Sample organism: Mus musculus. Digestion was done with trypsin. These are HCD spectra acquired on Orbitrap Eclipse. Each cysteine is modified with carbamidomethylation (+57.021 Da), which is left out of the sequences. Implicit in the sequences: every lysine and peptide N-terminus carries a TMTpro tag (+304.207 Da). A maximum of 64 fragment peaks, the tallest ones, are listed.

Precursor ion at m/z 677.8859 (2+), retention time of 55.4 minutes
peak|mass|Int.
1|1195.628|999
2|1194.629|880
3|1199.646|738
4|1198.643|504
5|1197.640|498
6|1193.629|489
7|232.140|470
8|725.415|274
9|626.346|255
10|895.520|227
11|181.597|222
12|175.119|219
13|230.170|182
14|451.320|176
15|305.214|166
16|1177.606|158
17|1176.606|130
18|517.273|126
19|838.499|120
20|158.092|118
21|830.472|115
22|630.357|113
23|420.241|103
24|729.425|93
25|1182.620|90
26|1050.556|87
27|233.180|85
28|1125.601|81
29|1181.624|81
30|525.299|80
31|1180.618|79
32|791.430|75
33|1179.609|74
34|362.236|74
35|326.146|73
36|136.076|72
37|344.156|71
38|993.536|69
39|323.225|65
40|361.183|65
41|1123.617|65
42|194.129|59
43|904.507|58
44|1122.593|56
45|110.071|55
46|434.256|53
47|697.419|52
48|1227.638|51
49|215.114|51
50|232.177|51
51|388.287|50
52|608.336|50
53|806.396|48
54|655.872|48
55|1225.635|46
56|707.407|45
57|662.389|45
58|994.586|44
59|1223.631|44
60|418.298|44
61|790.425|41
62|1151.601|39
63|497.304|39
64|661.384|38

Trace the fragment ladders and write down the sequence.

Precursor: m/z 677.8859; charge: 2+; neutral mass: 1353.757 Da.

Reading the y ions from the C-terminus, with water plus a proton (19.018) as the start:
y1 175.119: +156.101 = R
y2 232.140: +57.021 = G
y3 361.183: +129.043 = E
y? 517.273: +156.090 = a gap consistent with R, or G + V
y? 630.357: +113.084 = L/I
y? 729.425: +99.068 = V
y? 830.472: +101.047 = T
y? 993.536: +163.064 = Y
What remains between the final y ion and the whole peptide (MH+)? 361.23 = G with the terminal +304.21

b series read N-terminus first; origin at a proton (1.007):
b1 362.236: +361.229 = G with the terminal +304.21
b2 525.299: +163.063 = Y
b3 626.346: +101.047 = T
b4 725.415: +99.069 = V
b5 838.499: +113.084 = L/I
b6 895.520: +57.021 = G
b7 994.586: +99.066 = V
How far from the last b ion to MH+ minus water? 342.17 = a gap consistent with R + W

Spectrum assigned to GYTVLGVEGR (calc. 1353.758 Da). These steps cannot tell L from I.

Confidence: confident, 99%
Peak labels: 136.08 -> Y immonium | 158.09 -> y1-NH3 | 175.12 -> y1 | 215.11 -> y2-NH3 | 232.14 -> y2 | 305.21 -> intact tag | 344.16 -> y3-NH3 | 361.18 -> y3 | 362.24 -> b1 | 497.30 -> a2 | 517.27 -> y5 | 525.30 -> b2 | 608.34 -> b3-H2O | 626.35 -> b3 | 630.36 -> y6 | 697.42 -> a4 | 707.41 -> b4-H2O | 725.42 -> b4 | 729.43 -> y7 | 830.47 -> y8 | 838.50 -> b5 | 895.52 -> b6 | 993.54 -> y9 | 994.59 -> b7